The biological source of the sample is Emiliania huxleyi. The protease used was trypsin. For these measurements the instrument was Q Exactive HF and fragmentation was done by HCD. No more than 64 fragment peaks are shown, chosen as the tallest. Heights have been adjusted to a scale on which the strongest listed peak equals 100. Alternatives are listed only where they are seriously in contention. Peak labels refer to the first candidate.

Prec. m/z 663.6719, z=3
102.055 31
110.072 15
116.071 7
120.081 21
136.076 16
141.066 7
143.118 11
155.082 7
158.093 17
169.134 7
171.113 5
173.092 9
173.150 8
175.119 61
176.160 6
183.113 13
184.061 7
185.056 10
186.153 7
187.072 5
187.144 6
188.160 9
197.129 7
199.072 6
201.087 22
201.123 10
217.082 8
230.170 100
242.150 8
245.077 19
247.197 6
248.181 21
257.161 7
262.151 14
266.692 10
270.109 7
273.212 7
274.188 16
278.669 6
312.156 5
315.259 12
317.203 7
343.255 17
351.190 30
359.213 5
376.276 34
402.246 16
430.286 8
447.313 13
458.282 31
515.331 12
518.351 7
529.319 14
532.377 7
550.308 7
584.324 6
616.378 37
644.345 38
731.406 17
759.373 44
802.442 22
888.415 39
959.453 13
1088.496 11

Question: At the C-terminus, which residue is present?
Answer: R, that is, arginine.

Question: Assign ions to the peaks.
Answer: 175.12 y1+ +R | 274.19 y2+ +V | 402.25 y3+ +Q | 515.33 y4+ +L | 616.38 y5+ +T | 731.41 y6+ +D | 802.44 y7+ +A | 343.26 b1+ +[TMT6plex]-I | 458.28 b2+ +D | 529.32 b3+ +A | 644.35 b4+ +D | 759.37 b5+ +D | 888.42 b6+ +E | 959.45 b7+ +A | 1088.50 b8+ +E | 158.09 y1-NH3+ | 257.16 y2-NH3+ | 315.26 a1+ | 430.29 a2+ | 143.12 internal VA-CO | 171.11 internal VA | 173.09 internal EA-CO | 187.07 internal DA | 199.07 internal DT-H2O | 201.09 internal EA | 217.08 internal DT | 242.15 internal LQ | 245.08 internal DE | 102.06 immonium E | 230.17 cleaved tag

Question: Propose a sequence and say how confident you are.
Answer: [TMT6plex]-IDADDEAEVADTLQVR
ID confidence: 0.99
Runners-up: none found

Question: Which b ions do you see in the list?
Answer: b1, b2, b3, b4, b5, b6, b7 and b8.

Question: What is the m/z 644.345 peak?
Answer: m/z 644.345 corresponds to b4+, i.e. the first 4 residues (IDAD), charge 1+.

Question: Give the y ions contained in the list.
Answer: y1, y2, y3, y4, y5, y6 and y7.

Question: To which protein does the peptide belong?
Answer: Thioredoxin domain-containing protein (EHUX00137_LOCUS43395, A0A7S3TU68), residues 104 to 119; number of other genes with the same peptide: 1.